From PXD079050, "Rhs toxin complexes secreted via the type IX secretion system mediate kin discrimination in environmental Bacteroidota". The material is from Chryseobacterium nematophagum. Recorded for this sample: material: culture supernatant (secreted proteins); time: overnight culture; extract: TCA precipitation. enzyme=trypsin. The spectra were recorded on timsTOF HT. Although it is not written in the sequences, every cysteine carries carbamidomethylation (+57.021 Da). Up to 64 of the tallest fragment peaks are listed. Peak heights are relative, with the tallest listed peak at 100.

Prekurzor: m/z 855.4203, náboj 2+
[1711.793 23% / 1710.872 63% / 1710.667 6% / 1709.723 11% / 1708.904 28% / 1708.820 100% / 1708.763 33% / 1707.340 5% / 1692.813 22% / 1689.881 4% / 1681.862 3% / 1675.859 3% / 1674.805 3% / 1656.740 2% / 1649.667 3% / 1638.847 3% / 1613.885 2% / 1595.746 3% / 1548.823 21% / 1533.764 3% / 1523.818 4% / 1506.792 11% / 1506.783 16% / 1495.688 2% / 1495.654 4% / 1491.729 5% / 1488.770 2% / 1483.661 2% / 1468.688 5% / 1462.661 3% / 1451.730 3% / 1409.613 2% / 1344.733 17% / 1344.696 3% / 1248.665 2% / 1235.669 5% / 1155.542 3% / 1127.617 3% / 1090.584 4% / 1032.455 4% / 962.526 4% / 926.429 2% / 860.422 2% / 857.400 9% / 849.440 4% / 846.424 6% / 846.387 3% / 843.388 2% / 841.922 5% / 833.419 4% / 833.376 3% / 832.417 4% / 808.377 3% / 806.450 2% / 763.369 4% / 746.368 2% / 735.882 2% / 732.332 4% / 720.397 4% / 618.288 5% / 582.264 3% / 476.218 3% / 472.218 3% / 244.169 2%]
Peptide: FAENGTQIELEAYPK
Estimated probability: 0.90
Error: -2.8 ppm
Bonds covered: 7 of 14
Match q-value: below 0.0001
Interpreted peaks: 244.169 = y2, 720.397 = y6, 746.368 = y13++, 832.417 = y7-NH3, 833.419 = y7-NH3 iso1, 843.388 = b8-H2O, 846.424 = parent-H2O++, 849.440 = y7, 962.526 = y8, 1090.584 = y9, 1248.665 = y11, 1344.696 = y12-H2O, 1491.729 = y13